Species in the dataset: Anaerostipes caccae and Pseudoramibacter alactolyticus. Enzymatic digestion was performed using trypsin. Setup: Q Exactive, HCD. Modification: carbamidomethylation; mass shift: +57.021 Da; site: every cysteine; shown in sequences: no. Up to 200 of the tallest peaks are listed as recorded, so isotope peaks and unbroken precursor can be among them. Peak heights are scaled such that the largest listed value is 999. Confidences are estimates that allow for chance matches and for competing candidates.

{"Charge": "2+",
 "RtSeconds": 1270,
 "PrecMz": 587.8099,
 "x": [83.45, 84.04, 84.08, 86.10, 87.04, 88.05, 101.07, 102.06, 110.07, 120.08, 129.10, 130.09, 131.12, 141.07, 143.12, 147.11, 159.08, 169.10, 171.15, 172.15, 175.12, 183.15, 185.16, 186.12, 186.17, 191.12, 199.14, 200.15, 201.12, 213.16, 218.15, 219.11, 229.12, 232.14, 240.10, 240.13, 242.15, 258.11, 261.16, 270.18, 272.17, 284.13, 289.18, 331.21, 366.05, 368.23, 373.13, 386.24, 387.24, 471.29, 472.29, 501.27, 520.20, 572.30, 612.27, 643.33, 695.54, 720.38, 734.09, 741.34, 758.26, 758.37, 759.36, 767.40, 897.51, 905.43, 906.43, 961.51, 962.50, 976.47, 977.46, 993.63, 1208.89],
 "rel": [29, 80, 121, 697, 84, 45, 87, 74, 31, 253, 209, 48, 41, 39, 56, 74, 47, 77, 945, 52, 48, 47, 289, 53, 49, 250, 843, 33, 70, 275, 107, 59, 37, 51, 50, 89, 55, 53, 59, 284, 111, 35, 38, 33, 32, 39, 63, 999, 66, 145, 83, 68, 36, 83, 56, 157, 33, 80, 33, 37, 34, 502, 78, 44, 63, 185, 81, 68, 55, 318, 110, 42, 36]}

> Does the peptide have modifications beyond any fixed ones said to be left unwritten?
Yes; deamidation on N5.

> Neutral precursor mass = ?
Mass (neutral) 1173.605 Da, computed as (m/z − 1.00728) × 2.

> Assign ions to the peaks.
84.08 immonium K-NH3, 120.08 immonium F, 129.10 y1-H2O, 130.09 y1-NH3, 147.11 y1, 169.10 int PA, 171.15 a2, 172.15 a2 13C, 191.12 int AF-CO, 199.14 b2, 200.15 b2 13C, 201.12 y2-NH3, 218.15 y2, 219.11 int AF, 240.13 int PAA, 258.11 int N[Deamidated]AA, 270.18 b3, 289.18 y3, 368.23 y4-H2O, 373.13 int N[Deamidated]AAD, 386.24 y4, 387.24 y4 13C, 501.27 y5, 572.30 y6, 643.33 y7, 741.34 y8-NH3, 758.37 y8, 759.36 y8 13C, 905.43 y9, 906.43 y9 13C, 976.47 y10

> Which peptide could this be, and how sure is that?
VVAFN[Deamidated]AADPAAK [high]

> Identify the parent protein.
Alcohol dehydrogenase, iron-dependent (HMP0721_2053, E6MJ68, Pseudoramibacter alactolyticus), residues 297 to 308.